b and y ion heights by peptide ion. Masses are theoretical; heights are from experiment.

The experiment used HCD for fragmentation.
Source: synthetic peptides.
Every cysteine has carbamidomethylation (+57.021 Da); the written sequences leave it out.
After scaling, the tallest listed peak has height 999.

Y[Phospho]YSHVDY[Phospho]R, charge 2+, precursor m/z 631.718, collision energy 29
175.119	160	y1
385.155	400	y5^2
407.100	80	b2
418.149	999	y2
428.671	609	y6^2
510.203	220	y7^2
533.176	370	y3
730.260	120	b5
769.303	250	y5
845.287	619	b6
856.335	350	y6
1088.316	30	b7

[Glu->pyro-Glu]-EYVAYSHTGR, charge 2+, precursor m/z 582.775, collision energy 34
175.119	90	y1
232.140	130	y2
275.103	60	b2
279.143	160	y5^2
333.188	290	y3
360.675	260	y6^2
374.171	999	b3
396.193	360	y7^2
445.208	340	b4
445.728	120	y8^2
470.247	340	y4
527.259	20	y9^2
557.279	999	y5
608.271	20	b5
695.304	10	b6
720.342	609	y6
791.379	589	y7
890.448	50	y8

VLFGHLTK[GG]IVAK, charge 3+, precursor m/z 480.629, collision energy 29
147.113	100	y1
213.160	170	b2
218.150	150	y2
317.218	70	y3
430.302	40	y4
505.793	20	b8^2
512.319	350	y8^2
540.830	210	y9^2
554.309	10	b5
614.364	999	y10^2
670.906	480	y11^2
672.440	60	y5
773.488	240	y6
886.572	200	y7
1010.578	60	b8
1023.631	20	y8
1080.652	30	y9
1123.662	20	b9

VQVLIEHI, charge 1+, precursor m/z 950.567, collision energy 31
228.134	629	b2
269.161	789	y2
327.203	999	b3
398.203	380	y3
440.287	460	b4
511.287	200	y4
553.371	160	b5
624.372	180	y5
682.413	200	b6
723.440	150	y6
819.472	240	b7

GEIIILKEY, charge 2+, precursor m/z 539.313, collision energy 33
182.081	400	y1
187.071	539	b2
300.155	539	b3
311.124	70	y2
333.197	30	y5^2
413.239	140	b4
439.219	999	y3
526.324	80	b5
552.303	779	y4
665.387	619	y5
778.471	390	y6
896.545	70	b8

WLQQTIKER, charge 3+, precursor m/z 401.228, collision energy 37
175.119	849	y1
216.632	40	y3^2
273.174	70	y4^2
300.171	50	b2
304.162	420	y2
323.698	60	y5^2
428.229	100	b3
432.257	999	y3
545.341	460	y4
646.388	789	y5
774.447	629	y6
902.505	80	y7

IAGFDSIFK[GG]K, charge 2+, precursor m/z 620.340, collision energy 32
147.113	100	y1
185.128	599	b2
242.150	370	b3
389.251	420	y2
499.769	70	y7^2
504.245	40	b5
528.280	60	y8^2
536.319	699	y3
563.798	130	y9^2
591.277	30	b6
649.403	200	y4
704.361	10	b7
736.435	529	y5
851.462	719	y6
998.531	200	y7
1055.552	999	y8
1093.568	20	b9
1126.589	579	y9